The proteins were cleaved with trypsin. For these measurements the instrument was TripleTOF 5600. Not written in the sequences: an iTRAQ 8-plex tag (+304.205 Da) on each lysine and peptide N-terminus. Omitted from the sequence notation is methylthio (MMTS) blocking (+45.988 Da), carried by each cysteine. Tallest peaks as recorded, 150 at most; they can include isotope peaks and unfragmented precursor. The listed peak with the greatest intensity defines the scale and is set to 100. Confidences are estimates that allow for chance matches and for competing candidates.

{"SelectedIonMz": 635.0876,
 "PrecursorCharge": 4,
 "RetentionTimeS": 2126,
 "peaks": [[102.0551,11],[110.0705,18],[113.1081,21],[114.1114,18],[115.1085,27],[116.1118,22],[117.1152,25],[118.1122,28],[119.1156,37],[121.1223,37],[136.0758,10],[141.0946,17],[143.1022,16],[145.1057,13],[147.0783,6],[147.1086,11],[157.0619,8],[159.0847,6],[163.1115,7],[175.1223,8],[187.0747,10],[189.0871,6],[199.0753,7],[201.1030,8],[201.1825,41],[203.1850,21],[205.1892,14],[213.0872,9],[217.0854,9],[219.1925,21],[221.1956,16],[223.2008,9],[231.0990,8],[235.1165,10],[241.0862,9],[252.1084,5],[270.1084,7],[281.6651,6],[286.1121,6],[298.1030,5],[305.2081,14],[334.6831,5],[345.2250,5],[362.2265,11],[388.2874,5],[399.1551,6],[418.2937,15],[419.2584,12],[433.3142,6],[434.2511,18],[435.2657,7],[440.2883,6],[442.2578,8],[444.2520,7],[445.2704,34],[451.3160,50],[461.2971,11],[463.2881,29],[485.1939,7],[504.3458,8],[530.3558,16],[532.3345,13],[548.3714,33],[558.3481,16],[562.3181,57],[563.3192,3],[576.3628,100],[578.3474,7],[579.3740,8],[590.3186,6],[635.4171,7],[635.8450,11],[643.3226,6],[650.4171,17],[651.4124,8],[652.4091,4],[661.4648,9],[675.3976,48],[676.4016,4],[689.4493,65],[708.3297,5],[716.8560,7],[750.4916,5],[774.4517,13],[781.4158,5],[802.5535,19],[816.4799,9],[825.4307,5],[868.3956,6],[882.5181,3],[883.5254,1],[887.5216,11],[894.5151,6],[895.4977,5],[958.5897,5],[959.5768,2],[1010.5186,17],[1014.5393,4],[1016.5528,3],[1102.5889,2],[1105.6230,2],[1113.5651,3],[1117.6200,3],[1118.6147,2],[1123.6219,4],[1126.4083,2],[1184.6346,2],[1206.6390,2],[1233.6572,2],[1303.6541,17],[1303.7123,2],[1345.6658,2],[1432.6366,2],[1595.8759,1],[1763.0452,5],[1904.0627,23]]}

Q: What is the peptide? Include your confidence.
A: GTILISSEEGETEANNHK
Match confidence: very high, 99%

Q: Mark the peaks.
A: 102.0551 [immonium E]; 110.0705 [immonium H]; 113.1081 [tag reporter]; 114.1114 [tag reporter]; 115.1085 [tag reporter]; 116.1118 [tag reporter]; 117.1152 [tag reporter]; 118.1122 [tag reporter]; 119.1156 [tag reporter]; 121.1223 [tag reporter]; 362.2265 [b1]; 444.2520 [y5++]; 445.2704 [b2-H2O]; 451.3160 [y1]; 463.2881 [b2]; 548.3714 [a3]; 558.3481 [b3-H2O]; 576.3628 [b3]; 643.3226 [y9-H2O++]; 689.4493 [b4]; 708.3297 [y10-NH3++]; 716.8560 [y10++]; 868.3956 [y13++]; 958.5897 [b7-H2O]; 1016.5528 [y6]; 1105.6230 [b8]; 1303.6541 [y9]

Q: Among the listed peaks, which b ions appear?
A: b1, b2, b3, b4 and b8.